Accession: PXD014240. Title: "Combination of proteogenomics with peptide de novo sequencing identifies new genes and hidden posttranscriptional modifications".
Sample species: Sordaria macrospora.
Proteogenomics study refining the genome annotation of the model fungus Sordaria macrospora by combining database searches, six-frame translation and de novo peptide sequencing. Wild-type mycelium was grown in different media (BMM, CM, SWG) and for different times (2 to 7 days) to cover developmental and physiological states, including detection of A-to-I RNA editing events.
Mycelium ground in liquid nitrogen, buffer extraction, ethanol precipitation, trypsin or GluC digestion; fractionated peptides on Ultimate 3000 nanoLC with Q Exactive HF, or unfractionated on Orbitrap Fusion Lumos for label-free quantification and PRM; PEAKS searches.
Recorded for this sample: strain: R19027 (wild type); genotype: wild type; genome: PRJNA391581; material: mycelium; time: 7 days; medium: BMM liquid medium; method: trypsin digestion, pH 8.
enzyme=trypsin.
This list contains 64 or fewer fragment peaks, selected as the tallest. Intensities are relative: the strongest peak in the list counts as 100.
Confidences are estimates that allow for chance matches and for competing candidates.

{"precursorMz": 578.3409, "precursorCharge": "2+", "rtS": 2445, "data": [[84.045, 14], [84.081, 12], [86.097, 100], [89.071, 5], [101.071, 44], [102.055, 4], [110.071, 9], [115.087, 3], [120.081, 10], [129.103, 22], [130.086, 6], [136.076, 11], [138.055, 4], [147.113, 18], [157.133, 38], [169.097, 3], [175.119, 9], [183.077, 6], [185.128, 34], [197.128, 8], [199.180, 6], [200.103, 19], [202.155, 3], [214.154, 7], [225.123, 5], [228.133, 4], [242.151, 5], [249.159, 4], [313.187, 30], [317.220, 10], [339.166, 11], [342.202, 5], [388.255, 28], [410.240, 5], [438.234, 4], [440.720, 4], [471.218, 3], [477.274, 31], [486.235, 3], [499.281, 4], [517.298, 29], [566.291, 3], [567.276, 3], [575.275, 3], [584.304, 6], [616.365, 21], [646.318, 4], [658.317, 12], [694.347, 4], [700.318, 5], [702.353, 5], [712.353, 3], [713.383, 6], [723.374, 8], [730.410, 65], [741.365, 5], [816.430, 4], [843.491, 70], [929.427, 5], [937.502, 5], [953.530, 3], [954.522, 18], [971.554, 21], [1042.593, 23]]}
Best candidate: IAQLNVEAGIK [0.99]
Mods: none
Monoisotopic mass: 1154.6659 Da
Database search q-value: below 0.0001
Organism: Sordaria macrospora
Order not shown by the fragments: G9-I10
Labelled peaks:
147.113,y1
317.220,y3
388.255,y4
517.298,y5
616.365,y6
730.410,y7
843.491,y8
971.554,y9
1042.593,y10
185.128,b2
313.187,b3
129.103,y1-18
130.086,y1-17
713.383,y7-17
954.522,y9-17
477.274,y9-18^2
157.133,a2
200.103,internal-AQ
214.154,internal-QL-28
228.133,internal-LN
242.151,internal-QL
84.045,imm. E-18
84.081,imm. K-17
86.097,imm. L/I
101.071,imm. Q
102.055,imm. E